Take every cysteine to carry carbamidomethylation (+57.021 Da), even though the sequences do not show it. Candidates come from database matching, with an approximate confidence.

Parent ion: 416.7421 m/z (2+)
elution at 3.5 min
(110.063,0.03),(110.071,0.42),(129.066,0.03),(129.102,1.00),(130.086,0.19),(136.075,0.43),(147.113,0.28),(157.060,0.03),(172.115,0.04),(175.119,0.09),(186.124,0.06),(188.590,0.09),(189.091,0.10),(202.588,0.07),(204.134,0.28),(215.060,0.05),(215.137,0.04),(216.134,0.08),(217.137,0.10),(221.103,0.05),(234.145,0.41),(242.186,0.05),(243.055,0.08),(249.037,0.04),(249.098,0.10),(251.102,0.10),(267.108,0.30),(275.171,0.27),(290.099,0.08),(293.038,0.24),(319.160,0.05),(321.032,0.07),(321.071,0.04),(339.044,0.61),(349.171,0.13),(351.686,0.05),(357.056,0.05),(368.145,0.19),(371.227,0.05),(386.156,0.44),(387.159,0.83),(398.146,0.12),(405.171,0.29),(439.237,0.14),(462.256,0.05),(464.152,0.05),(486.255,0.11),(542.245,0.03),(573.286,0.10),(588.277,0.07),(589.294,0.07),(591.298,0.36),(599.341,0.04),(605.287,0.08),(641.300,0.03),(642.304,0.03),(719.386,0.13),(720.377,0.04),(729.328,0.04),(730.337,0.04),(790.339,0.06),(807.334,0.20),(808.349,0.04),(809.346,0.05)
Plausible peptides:
#1 LKEIDSK | fairly high
Calculated mass: 831.4702 Da | Backbone bonds with an ion: 6 of 6 | Precursor neutral mass: 831.470 Da
What each peak is:
(110.063,0.03) "unassigned",(110.071,0.42) "unassigned",(129.066,0.03) "unassigned",(129.102,1.00) "y1-H2O",(130.086,0.19) "y1-NH3",(136.075,0.43) "unassigned",(147.113,0.28) "y1",(157.060,0.03) "unassigned",(172.115,0.04) "unassigned",(175.119,0.09) "unassigned",(186.124,0.06) "unassigned",(188.590,0.09) "unassigned",(189.091,0.10) "unassigned",(202.588,0.07) "unassigned",(204.134,0.28) "unassigned",(215.060,0.05) "unassigned",(215.137,0.04) "unassigned",(216.134,0.08) "y2-H2O",(217.137,0.10) "unassigned",(221.103,0.05) "unassigned",(234.145,0.41) "y2",(242.186,0.05) "b2",(243.055,0.08) "unassigned",(249.037,0.04) "unassigned",(249.098,0.10) "unassigned",(251.102,0.10) "unassigned",(267.108,0.30) "unassigned",(275.171,0.27) "unassigned",(290.099,0.08) "unassigned",(293.038,0.24) "unassigned",(319.160,0.05) "unassigned",(321.032,0.07) "unassigned",(321.071,0.04) "unassigned",(339.044,0.61) "unassigned",(349.171,0.13) "y3",(351.686,0.05) "y6-NH3²⁺",(357.056,0.05) "unassigned",(368.145,0.19) "unassigned",(371.227,0.05) "b3",(386.156,0.44) "unassigned",(387.159,0.83) "unassigned",(398.146,0.12) "unassigned",(405.171,0.29) "unassigned",(439.237,0.14) "unassigned",(462.256,0.05) "y4",(464.152,0.05) "unassigned",(486.255,0.11) "unassigned",(542.245,0.03) "unassigned",(573.286,0.10) "y5-H2O",(588.277,0.07) "unassigned",(589.294,0.07) "unassigned",(591.298,0.36) "y5",(599.341,0.04) "b5",(605.287,0.08) "unassigned",(641.300,0.03) "unassigned",(642.304,0.03) "unassigned",(719.386,0.13) "y6",(720.377,0.04) "unassigned",(729.328,0.04) "unassigned",(730.337,0.04) "unassigned",(790.339,0.06) "unassigned",(807.334,0.20) "unassigned",(808.349,0.04) "unassigned",(809.346,0.05) "unassigned"

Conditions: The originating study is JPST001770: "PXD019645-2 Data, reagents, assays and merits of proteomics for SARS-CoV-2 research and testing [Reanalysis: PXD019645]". The protease used was trypsin. Note that the instrument was Orbitrap Fusion Lumos.